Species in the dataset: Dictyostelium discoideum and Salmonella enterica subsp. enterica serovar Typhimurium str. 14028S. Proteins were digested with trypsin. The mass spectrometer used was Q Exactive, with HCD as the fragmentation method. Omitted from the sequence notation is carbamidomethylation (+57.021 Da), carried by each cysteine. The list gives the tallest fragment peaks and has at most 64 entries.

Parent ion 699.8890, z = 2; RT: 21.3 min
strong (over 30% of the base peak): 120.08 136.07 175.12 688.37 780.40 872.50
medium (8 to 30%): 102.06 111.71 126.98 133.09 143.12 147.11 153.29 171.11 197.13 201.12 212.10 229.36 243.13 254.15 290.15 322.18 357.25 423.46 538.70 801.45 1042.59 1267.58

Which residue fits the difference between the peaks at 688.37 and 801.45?
The spacing of 113.08 matches leucine or isoleucine (L/I), whose residue mass is 113.08.

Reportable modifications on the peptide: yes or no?
No modifications to list.

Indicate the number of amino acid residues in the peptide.
Its length is 13 residues.

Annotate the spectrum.
143.12 → a2
171.11 → b2
175.12 → y1
290.15 → y2
688.37 → y5
801.45 → y6
872.50 → y7
1042.59 → y9

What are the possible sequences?
IGADGIALWLVDR (confidence 0.99)

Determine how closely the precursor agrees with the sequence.
The computed m/z is 699.8906; the error is therefore -2.3 ppm.

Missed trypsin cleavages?
There are none.

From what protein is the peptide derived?
L-type lectin-like domain-containing protein (DDB_G0271968, Q8T2J5, Dictyostelium discoideum), residues 107 to 119.

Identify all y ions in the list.
y1, y2, y5, y6, y7 and y9.